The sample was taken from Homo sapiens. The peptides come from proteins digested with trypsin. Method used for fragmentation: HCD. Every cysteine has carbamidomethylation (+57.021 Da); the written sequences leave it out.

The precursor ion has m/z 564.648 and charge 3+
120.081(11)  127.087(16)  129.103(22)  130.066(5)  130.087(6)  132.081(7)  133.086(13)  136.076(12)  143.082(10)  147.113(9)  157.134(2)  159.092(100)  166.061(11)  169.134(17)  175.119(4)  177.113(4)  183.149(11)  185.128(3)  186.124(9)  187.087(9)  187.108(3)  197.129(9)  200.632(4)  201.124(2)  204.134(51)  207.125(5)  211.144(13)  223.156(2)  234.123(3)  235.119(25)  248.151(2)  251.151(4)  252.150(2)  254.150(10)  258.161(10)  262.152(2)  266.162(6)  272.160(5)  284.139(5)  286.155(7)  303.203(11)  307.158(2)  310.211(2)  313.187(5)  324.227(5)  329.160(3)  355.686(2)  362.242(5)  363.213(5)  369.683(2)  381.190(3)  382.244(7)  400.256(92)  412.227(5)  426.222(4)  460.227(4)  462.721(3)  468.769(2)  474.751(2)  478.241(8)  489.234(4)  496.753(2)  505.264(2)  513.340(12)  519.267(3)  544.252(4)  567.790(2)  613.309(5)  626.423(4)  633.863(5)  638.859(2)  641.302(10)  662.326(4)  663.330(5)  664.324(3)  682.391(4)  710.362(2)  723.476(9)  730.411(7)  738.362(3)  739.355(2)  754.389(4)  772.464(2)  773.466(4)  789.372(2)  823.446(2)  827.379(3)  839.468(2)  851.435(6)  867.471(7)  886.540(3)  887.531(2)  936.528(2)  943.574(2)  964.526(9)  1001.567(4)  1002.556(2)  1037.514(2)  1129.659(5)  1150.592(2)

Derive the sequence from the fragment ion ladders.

Neutral mass 1690.922 Da (precursor m/z 564.648, 3+).

y-ion ladder, read starting at the C-terminus, from H2O plus a proton (19.018):
y1 147.113: +128.095 = K
y2 204.134: +57.021 = G
y3 303.203: +99.069 = V
y4 400.256: +97.053 = P
y5 513.340: +113.084 = L/I
y6 626.423: +113.083 = L/I
y7 723.476: +97.053 = P
y8 886.540: +163.064 = Y
y9 1001.567: +115.027 = D
y10 1129.659: +128.092 = K
End of the y ladder to MH+: 562.27 = a stretch that the mass alone does not identify

b ladder, read from the N-terminal end, beginning with a proton (1.007):
b 143.082: +142.075 = a gap consistent with A + A
b 329.160: +186.078 = W

The complement of y 1129.659 lies 234.12 from b 329.160: a gap (could be A + Y, or F + S, or H + P, in either order)

Reading, N- to C-terminus: [gap 142.075]W[gap 234.12]KDYPLLPVGK (unresolved stretches are given as masses). L = Leu or Ile.

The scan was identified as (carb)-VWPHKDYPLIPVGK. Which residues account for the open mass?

(carb)-V accounts for the 142.075 gap (calc. 142.074).
PH accounts for the 234.12 gap (calc. 234.112).
Calculated mass 1690.920 Da; observed 1690.922 Da.

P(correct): 99%
Fragment annotation:
| m/z | ion |
|---|---|
| 129.103 | y1-H2O |
| 130.087 | y1-NH3 |
| 136.076 | imm Y |
| 143.082 | b1 |
| 147.113 | y1 |
| 159.092 | imm W |
| 169.134 | internal-PV-CO |
| 183.149 | internal-PL-CO |
| 186.124 | y2-H2O |
| 187.108 | y2-NH3 |
| 197.129 | internal-PV |
| 200.632 | y4++ |
| 204.134 | y2 |
| 207.125 | internal-PH-CO |
| 211.144 | internal-PL |
| 235.119 | internal-PH |
| 254.150 | internal-PVG |
| 266.162 | internal-HK |
| 284.139 | internal-WP |
| 303.203 | y3 |
| 310.211 | internal-IPV |
| 324.227 | internal-PLI |
| 329.160 | b2 |
| 362.242 | y7++ |
| 363.213 | internal-PHK |
| 381.190 | internal-HKD |
| 382.244 | y4-H2O |
| 400.256 | y4 |
| 478.241 | internal-PHKD |
| 489.234 | internal-DYPL |
| 513.340 | y5 |
| 544.252 | internal-HKDY |
| 626.423 | y6 |
| 633.863 | y11++ |
| 641.302 | internal-PHKDY |
| 682.391 | y12++ |
| 723.476 | y7 |
| 738.362 | internal-PHKDYP |
| 789.372 | b6-NH3 |
| 886.540 | y8 |
| 1001.567 | y9 |
| 1129.659 | y10 |